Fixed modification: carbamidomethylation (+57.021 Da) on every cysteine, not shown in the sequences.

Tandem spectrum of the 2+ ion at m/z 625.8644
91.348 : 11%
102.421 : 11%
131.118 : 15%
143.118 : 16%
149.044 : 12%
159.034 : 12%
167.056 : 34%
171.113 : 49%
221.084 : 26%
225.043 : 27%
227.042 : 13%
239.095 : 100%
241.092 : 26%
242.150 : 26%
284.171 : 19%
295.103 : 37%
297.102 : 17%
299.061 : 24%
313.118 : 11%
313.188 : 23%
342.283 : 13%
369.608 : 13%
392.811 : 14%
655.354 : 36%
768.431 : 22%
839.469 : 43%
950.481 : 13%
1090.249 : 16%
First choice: VALQALTAAQHK
Conf.: high, 90%
Mods: none
Chemical formula: C55H95N17O16
Precursor mass error: -0.0 ppm
Intensity explained: 31%
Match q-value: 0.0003
Protein: Uncharacterized protein (CHLRE_06g278224v5, A0A2K3DP67)
Protein's organism: Chlamydomonas reinhardtii
Measured neutral mass: 1249.714 Da
What each peak is: 284.171 -> y2 | 655.354 -> y6 | 768.431 -> y7 | 839.469 -> y8 | 171.113 -> b2 | 143.118 -> a2 | 313.188 -> internal ALQ

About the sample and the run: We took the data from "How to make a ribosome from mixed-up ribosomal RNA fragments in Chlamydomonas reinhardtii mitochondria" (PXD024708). Origin (species): Chlamydomonas reinhardtii. The digestion used trypsin. Mass spectrometer used: Q Exactive.